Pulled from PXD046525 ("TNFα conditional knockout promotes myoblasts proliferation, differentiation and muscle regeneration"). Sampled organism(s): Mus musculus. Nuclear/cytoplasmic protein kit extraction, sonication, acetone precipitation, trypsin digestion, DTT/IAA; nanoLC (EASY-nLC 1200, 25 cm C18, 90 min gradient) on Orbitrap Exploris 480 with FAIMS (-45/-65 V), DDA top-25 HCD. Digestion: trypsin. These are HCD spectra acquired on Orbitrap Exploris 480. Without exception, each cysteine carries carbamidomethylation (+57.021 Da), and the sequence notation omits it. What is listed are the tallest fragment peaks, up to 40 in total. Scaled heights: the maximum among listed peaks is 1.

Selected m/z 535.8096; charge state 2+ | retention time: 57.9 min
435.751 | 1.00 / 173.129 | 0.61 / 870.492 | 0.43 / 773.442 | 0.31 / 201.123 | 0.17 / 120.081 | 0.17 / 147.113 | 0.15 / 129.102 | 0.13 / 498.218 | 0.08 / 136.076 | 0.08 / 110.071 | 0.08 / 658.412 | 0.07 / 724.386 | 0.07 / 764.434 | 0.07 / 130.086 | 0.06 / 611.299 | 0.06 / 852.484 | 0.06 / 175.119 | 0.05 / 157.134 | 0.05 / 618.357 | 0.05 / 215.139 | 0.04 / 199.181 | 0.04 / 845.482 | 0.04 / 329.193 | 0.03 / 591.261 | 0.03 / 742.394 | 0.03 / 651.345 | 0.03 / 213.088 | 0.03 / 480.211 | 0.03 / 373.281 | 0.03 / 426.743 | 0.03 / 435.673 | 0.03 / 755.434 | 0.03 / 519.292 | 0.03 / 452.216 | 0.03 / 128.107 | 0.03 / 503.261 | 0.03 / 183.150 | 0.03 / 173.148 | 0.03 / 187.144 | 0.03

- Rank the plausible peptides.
  TVPN(deam)GLDILK - 99%

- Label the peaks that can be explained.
    129.102 y(1)-H2O
  130.086 y(1)-NH3
  147.113 y(1)
  173.129 a(2)
  201.123 b(2)
  213.088 PN(deam) internal
  373.281 y(3)
  426.743 y(8)-H2O++
  435.751 y(8)++
  452.216 b(5)-H2O
  498.218 PN(deam)GLD internal
  611.299 PN(deam)GLDI internal
  658.412 y(6)
  755.434 y(7)-H2O
  773.442 y(7)
  852.484 y(8)-H2O
  870.492 y(8)

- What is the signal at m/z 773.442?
  Ion: y(7). m/z: 773.442. Corresponds to the last 7 residues (NGLDILK), charge 1+.

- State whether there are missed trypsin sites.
  No, none.

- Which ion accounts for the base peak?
  m/z 435.751 = y(8)++; the last 8 residues (PNGLDILK), charge 2+.